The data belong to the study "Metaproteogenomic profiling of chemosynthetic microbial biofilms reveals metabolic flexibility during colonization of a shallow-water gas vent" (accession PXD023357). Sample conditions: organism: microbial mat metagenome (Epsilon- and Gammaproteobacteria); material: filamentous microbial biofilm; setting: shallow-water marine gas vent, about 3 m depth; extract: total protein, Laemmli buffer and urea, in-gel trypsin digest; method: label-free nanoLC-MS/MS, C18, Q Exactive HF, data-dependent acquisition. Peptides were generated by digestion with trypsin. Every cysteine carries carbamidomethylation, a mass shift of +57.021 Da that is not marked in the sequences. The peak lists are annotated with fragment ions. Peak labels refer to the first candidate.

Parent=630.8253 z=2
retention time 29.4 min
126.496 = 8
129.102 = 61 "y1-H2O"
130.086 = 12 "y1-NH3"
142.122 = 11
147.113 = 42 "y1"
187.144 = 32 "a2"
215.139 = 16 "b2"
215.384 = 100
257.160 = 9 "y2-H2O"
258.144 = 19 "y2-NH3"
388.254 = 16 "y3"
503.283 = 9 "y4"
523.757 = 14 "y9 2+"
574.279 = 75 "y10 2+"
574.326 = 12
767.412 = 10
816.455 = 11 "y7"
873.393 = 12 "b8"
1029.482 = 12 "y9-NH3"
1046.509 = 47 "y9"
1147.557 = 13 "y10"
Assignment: ITDDNKADLQK 0.99
Chemical formula: C52H89N15O21 | Theoretical neutral mass: 1259.6357 Da | Bond coverage: 6 of 10 | Observed mass: 1259.636 Da